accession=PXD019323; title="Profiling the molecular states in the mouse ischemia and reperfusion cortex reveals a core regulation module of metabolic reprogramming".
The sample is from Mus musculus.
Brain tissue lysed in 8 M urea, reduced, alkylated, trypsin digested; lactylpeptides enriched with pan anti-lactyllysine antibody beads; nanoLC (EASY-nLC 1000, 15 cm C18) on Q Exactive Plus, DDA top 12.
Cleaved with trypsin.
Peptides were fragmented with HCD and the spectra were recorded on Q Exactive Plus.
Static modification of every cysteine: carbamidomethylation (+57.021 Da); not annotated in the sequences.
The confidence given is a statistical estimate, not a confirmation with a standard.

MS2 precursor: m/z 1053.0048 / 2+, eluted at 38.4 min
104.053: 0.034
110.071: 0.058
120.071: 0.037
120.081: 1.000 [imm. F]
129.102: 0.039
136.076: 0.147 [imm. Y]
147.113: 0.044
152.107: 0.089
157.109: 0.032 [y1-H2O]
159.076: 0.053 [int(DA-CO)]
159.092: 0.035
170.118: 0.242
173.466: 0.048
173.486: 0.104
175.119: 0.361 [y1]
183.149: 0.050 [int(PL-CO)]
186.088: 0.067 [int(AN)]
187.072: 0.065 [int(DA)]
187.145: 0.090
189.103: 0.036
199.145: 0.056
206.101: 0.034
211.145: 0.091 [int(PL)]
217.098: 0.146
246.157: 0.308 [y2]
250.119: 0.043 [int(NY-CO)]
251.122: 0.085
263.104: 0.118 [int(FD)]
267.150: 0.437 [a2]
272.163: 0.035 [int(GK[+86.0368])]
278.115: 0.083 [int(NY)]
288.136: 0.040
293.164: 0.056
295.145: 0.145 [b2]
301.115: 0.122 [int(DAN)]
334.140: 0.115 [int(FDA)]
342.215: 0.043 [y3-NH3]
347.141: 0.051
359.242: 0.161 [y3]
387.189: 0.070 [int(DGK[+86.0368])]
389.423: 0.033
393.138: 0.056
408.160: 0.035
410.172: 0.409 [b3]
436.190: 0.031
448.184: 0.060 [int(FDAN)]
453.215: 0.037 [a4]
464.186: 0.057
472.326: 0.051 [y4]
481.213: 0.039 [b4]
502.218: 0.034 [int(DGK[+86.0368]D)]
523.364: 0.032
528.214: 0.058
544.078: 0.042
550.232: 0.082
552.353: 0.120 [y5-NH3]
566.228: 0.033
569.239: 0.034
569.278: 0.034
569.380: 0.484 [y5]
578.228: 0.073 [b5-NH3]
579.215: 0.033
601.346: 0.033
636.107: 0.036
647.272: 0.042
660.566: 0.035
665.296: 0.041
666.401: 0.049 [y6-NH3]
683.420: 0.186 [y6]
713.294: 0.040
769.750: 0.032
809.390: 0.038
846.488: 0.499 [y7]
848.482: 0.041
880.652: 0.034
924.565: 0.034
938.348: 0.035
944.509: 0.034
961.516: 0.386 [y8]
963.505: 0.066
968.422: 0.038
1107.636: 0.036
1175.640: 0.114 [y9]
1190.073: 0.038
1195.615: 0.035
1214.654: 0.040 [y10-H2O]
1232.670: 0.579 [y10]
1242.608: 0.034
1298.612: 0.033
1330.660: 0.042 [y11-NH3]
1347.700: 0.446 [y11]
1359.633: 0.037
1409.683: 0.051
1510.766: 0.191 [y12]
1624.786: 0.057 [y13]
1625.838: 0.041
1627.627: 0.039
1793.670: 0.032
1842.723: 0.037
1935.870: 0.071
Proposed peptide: FFDANYDGK[+86.0368]DYNPLLAR
Confidence in the match: 90%
PTMs: hydroxyisobutyrylation on K9
Mass error: +2.3 ppm
Share of listed intensity explained: 72%
Source protein: Microtubule-associated protein RP/EB family member 3 (Mapre3, Q6PER3)
Position in protein: 114-130
Species: Mus musculus
Order taken from the database: none